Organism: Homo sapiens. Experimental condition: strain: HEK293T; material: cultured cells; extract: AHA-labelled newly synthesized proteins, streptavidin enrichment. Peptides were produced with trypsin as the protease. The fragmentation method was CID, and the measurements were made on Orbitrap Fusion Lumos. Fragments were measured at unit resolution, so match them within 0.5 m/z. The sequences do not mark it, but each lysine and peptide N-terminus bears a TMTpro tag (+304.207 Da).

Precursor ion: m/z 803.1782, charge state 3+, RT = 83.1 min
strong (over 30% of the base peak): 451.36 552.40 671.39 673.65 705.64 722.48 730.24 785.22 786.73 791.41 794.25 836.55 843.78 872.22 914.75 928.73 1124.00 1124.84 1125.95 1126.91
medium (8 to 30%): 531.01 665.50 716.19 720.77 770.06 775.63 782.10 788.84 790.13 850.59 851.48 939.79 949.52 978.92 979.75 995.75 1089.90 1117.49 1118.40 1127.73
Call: IKPLGPMLLNGLTK
Est. probability: 0.99
PTMs: only the fixed ones
Formula: C93[13C]21H198N20[15N]6O26S
Precursor error: -3.7 ppm
Share of listed intensity explained: 49%
Cleavages seen: 10 of 13
Protein: Proteasome adapter and scaffold protein ECM29 (ECPAS, Q5VYK3)
Location: 391-404
Species: Homo sapiens
Residues the ladder does not order: P3-L4, G5-M7
Interpreted peaks: 451.36 (y1); 552.40 (y2); 665.50 (y3); 722.48 (y4); 836.55 (y5); 949.52 (y6); 995.75 (y13 2+); 850.59 (b2); 531.01 (b4 2+); 673.65 (b7 2+); 730.24 (b8 2+); 786.73 (b9 2+); 843.78 (b10 2+); 872.22 (b11 2+); 928.73 (b12 2+)